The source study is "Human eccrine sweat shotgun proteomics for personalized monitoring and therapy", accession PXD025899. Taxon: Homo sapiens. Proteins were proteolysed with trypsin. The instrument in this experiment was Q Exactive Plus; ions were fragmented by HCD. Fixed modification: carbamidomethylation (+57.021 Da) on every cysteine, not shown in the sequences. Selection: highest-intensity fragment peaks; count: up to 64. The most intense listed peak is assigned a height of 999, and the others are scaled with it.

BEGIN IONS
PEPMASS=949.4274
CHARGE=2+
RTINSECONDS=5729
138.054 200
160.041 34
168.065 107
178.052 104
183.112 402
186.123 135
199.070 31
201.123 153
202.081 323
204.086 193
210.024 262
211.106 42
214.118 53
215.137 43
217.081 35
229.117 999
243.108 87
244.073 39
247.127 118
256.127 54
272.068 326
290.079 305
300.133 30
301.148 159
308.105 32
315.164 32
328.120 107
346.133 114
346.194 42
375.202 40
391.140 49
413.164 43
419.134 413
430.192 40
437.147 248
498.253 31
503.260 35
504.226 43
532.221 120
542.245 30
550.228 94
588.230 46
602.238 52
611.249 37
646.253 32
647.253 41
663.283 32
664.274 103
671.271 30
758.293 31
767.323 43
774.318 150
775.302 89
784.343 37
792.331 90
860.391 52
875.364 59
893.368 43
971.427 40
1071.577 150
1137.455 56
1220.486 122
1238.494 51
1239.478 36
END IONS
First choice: ECFLNQTDETLSNVEV (near certain, 99%)
Mods: only the fixed ones; Monoisotopic mass: 1896.8411 Da; Mass error: -0.5 ppm; Intensity explained: 71%; Bond coverage: 10 of 15; Measured neutral mass: 1896.840 Da; Cleavage: one end was not made by the enzyme; Residues whose order the peaks leave open: E1-C2, D8-E9, L11-N13, E15-V16
Marked peaks: 247.13 = y2 | 346.19 = y3 | 290.08 = b2 | 437.15 = b3 | 550.23 = b4 | 664.27 = b5 | 792.33 = b6 | 893.37 = b7 | 1137.46 = b9 | 1238.49 = b10 | 229.12 = y2-H2O | 272.07 = b2-H2O | 419.13 = b3-H2O | 532.22 = b4-H2O | 646.25 = b5-H2O | 647.25 = b5-NH3 | 774.32 = b6-H2O | 775.30 = b6-NH3 | 875.36 = b7-H2O | 1220.49 = b10-H2O | 183.11 = internal-LS-H2O | 186.12 = internal-NV-CO | 199.07 = internal-TD-H2O | 201.12 = internal-LS | 202.08 = internal-SN | 214.12 = internal-NV | 215.14 = internal-TL | 217.08 = internal-TD | 243.11 = internal-NQ | 301.15 = internal-SNV | 308.11 = internal-CF | 315.16 = internal-LSN | 375.20 = internal-FLN | 430.19 = internal-SNVE | 503.26 = internal-FLNQ